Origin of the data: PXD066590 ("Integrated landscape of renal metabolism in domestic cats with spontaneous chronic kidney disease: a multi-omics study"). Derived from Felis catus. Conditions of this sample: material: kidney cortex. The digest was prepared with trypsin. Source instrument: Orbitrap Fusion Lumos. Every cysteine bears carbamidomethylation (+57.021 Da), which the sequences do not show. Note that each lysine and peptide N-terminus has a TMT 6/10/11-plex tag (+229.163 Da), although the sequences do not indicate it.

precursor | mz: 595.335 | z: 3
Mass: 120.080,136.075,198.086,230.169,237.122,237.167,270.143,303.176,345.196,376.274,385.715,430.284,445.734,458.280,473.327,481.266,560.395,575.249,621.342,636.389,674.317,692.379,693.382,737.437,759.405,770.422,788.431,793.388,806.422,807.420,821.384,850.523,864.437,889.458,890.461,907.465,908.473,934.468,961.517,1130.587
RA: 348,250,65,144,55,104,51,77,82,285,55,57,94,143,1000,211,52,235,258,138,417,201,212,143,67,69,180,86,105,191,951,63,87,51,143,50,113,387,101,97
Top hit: DDDVFIITYPK 0.99
Modified residues: only the fixed ones
Monoisotopic mass: 1782.9809 Da
Share of listed intensity explained: 64%
Backbone bonds with an ion: 9 of 10
Source protein: Sulfotransferase (LOC101091113, A0ABI7XJ22)
Location: 53-63
Organism: Felis catus
Observed mass: 1782.983 Da
Residues the ladder does not order: none
Interpreted peaks:
y2 473.327
b5 821.384
b4 674.317
b6 934.468
immonium F 120.080
y1 376.274
immonium Y 136.075
b3 575.249
whole tag 230.169
y4 737.437
y3 636.389
y2++ 237.167
b8-H2O 1130.587
a5 793.388
b1 345.196
y5 850.523